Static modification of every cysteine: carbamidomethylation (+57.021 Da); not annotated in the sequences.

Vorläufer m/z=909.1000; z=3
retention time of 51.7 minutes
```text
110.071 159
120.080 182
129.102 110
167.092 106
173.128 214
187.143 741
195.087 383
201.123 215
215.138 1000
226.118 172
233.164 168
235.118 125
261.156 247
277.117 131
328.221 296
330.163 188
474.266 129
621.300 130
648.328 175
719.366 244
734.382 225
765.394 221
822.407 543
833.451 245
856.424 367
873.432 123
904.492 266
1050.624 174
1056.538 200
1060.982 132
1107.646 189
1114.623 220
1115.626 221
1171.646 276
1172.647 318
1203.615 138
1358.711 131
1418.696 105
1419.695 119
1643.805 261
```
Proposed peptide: TLIFESECTPQSQFSIHASSNVNK at M+1
Confidence in the match: probable
Elemental formula: C117H182N32O41S; Theoretical neutral mass: 2723.2861 Da; Explained intensity: 61%; Backbone bonds with an ion: 12 of 23; Protein match: tRNA (guanine(27)-N(2))-dimethyltransferase (TRMT1L, Q7Z2T5); Order not fixed by the main ion series: T1-L2, F4-E5, S6-T9, P10-Q11, S12-Q13, S15-I16, N21-V22, N23-K24
Peak annotations: 110.071 H immonium; 120.080 F immonium; 129.102 y1-H2O; 173.128 SI-CO internal; 187.143 a2; 201.123 SI internal; 215.138 b2; 226.118 PQ internal; 261.156 y2; 277.117 FE internal; 328.221 b3; 474.266 y4; 648.328 y6; 719.366 y7; 822.407 y15++; 856.424 y8; 1056.538 y10; 1060.982 y19++; 1203.615 y11; 1418.696 y13; 1419.695 y13 M+1; 1643.805 y15

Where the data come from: Sample from Homo sapiens. Conditions of this sample: strain: HEK293; material: cells; extract: total proteome; method: SILAC labelling; fraction: 10. The proteins were cleaved with trypsin. Acquired with HCD fragmentation.